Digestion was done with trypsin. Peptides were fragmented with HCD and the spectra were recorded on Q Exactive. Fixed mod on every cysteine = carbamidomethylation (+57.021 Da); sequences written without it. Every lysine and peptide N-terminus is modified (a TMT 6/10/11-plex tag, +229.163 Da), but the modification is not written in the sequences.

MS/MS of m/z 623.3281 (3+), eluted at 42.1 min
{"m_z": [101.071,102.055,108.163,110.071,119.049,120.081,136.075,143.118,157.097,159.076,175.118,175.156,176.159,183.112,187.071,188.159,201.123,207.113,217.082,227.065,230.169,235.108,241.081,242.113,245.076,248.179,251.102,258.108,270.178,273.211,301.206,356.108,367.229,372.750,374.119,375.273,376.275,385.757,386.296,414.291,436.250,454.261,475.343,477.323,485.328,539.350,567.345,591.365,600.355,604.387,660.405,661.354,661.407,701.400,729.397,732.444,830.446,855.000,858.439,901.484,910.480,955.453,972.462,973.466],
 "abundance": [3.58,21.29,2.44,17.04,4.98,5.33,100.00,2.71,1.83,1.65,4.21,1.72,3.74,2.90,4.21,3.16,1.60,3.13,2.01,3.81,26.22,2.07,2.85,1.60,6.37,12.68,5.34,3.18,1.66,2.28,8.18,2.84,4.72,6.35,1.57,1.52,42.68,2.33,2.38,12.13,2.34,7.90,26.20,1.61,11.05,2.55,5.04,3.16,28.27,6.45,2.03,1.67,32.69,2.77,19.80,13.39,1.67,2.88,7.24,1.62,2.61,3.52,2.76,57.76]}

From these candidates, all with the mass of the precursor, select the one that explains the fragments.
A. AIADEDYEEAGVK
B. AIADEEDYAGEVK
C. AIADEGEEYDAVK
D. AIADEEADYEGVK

Pick B, AIADEEDYAGEVK. In terms of matched b and y ions, the counts are 8 for A, 12 for B, 8 for C and 9 for D.

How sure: confident
Interpreted peaks:
136.075 immonium Y
973.466 b7
376.275 y1
661.407 y4
600.355 b4
230.169 cleaved tag
475.343 y2
102.055 immonium E
729.397 b5
732.444 y5
414.291 b2
485.328 b3
301.206 b1
858.439 b6
604.387 y3
245.076 internal-DE
187.071 internal-AD
227.065 internal-DE-H2O
955.453 b7-H2O
258.108 internal-AGE
207.113 internal-YA-CO
356.108 internal-DEE-H2O
701.400 a5
386.296 a2
273.211 a1
235.108 internal-YA
217.082 internal-DE-CO
830.446 a6
159.076 internal-AD-CO
374.119 internal-DEE